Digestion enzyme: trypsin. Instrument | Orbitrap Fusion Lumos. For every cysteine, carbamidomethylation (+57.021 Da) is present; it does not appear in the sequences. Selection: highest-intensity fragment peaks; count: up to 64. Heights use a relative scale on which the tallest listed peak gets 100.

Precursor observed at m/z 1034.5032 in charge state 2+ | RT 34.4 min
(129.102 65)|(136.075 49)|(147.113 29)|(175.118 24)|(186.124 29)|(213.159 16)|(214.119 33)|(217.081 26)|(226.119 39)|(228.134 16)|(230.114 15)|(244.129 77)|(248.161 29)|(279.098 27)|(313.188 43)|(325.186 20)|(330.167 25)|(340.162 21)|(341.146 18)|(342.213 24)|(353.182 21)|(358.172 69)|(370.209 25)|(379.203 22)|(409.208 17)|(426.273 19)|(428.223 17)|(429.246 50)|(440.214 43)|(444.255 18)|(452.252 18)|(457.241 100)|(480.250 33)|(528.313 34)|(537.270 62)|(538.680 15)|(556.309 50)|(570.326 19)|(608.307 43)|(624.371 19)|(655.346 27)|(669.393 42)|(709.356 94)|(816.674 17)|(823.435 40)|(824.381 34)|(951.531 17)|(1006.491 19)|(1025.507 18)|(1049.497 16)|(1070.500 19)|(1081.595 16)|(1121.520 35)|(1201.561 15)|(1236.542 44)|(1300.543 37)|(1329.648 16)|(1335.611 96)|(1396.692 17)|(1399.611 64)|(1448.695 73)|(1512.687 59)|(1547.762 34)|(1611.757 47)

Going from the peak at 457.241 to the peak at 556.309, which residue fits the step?
The interval measures 99.068 and matches valine (V), residue mass 99.068.

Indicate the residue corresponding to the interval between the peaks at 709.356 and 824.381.
Measured gap 115.025 versus residue mass 115.027: a match to aspartate (D).

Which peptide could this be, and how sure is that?
1. DKNVVIVDDM(+15.99)VDTAGTMTK (very strong, 99%)

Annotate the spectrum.
| m/z | ion |
|---|---|
| 129.102 | y1-H2O |
| 147.113 | y1 |
| 186.124 | int(NV-CO) |
| 213.159 | int(VI) |
| 214.119 | int(NV) |
| 217.081 | int(DT) |
| 226.119 | b2-H2O |
| 230.114 | int(TAG) |
| 244.129 | b2 |
| 248.161 | y2 |
| 313.188 | int(NVV) |
| 340.162 | b3-H2O |
| 341.146 | b3-NH3 |
| 342.213 | int(KNV) |
| 358.172 | b3 |
| 379.203 | y3 |
| 426.273 | int(NVVI) |
| 429.246 | a4 |
| 440.214 | b4-NH3 |
| 457.241 | b4 |
| 480.250 | y4 |
| 528.313 | a5 |
| 537.270 | y5 |
| 556.309 | b5 |
| 608.307 | y6 |
| 669.393 | b6 |
| 709.356 | y7 |
| 824.381 | y8 |
| 1006.491 | y10-CH4SO |
| 1121.520 | y11-CH4SO |
| 1236.542 | y12-CH4SO |
| 1300.543 | y12 |
| 1335.611 | y13-CH4SO |
| 1396.692 | b13-CH4SO |
| 1399.611 | y13 |
| 1448.695 | y14-CH4SO |
| 1512.687 | y14 |
| 1547.762 | y15-CH4SO |
| 1611.757 | y15 |